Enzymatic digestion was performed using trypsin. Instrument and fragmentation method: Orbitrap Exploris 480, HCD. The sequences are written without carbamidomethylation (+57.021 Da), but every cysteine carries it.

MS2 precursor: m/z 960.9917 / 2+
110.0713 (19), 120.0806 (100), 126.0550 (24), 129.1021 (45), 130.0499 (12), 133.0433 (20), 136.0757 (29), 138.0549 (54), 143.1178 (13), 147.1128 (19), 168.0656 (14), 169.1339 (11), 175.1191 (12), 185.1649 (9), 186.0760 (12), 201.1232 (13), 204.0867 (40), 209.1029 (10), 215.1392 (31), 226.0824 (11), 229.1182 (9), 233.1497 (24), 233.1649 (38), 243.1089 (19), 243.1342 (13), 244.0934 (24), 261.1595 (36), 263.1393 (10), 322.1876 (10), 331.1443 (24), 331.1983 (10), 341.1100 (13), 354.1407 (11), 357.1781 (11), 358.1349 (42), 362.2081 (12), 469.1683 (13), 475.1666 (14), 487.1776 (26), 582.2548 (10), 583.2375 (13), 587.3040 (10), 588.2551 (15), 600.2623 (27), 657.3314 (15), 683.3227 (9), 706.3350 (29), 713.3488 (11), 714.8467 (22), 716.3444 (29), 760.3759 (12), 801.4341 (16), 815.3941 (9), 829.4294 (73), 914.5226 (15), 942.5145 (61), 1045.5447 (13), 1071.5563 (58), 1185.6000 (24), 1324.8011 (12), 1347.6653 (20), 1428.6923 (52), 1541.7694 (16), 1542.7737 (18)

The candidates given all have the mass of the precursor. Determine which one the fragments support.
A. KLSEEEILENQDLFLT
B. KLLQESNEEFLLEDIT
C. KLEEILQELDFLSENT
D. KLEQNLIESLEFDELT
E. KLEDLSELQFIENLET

(A)
How many b and y ions does each candidate match? 11 for A, 1 for B, 0 for C, 1 for D and 0 for E.

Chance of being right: 0.99
Annotation: imm F at 120.0806; b7 at 829.4294; b8 at 942.5145; b9 at 1071.5563; b12 at 1428.6923; int NQD at 358.1349; y2-18 at 215.1392; b12-17^2+ at 706.3350; b6 at 716.3444; int ENQD at 487.1776; y2 at 233.1497; b10 at 1185.6000; b12^2+ at 714.8467; b13 13C at 1542.7737; b13 at 1541.7694; a7 at 801.4341; b11^2+ at 657.3314; a8 at 914.5226; int SEEE at 475.1666; y3-18 at 362.2081; int LEN at 357.1781; b5 at 587.3040